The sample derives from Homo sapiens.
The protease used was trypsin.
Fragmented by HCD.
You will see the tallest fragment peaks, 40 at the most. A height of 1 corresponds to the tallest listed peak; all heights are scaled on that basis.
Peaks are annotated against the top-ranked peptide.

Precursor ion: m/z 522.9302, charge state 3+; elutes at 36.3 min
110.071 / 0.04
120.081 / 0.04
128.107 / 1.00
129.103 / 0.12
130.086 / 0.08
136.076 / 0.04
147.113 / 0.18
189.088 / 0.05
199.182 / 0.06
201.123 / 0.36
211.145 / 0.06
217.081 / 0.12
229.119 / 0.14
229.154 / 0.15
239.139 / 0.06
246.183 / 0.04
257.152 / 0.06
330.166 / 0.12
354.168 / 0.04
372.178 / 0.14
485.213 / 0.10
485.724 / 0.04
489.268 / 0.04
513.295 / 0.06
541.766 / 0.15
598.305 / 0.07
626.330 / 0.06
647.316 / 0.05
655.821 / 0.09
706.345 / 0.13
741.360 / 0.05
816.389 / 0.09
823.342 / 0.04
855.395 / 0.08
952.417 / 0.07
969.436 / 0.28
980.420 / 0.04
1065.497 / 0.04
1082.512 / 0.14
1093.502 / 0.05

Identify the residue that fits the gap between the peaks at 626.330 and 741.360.
The distance between the peaks is 115.030, which fits the residue mass of aspartate (D), 115.027.

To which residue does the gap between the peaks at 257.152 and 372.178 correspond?
The difference is 115.026, which corresponds to aspartate (D), residue mass 115.027.

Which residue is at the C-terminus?
K, lysine.

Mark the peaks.
a(1) 128.11, internal-DI-CO 201.12, y(8) 969.44, y(1) 147.11, y(9)++ 541.77, a(2) 229.15, b(3) 372.18, y(9) 1082.51, internal-DI 229.12, y(12)++ 706.35, internal-TD 217.08, internal-TDI 330.17, y(1)-H2O 129.10, y(8)++ 485.21, y(11)++ 655.82, y(1)-NH3 130.09, y(7) 855.40, y(10)++ 598.31, y(8)-NH3 952.42, y(5) 626.33, b(2)-H2O 239.14, b(2) 257.15, y(11)-NH3++ 647.32, internal-TD-CO 189.09, y(6) 741.36, y(2) 246.18, y(4) 489.27, b(3)-H2O 354.17, y(9)-NH3 1065.50, imm. H 110.07

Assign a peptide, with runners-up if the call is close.
[+42.0106]-LTDIINNDHENVK 99%

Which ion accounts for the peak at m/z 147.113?
The peak at m/z 147.113 is assigned to y(1), which represents the last residue (K), charge 1+.

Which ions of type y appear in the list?
y1, y2, y4, y5, y6, y7, y8, y9, y10, y11 and y12.

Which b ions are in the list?
b2 and b3.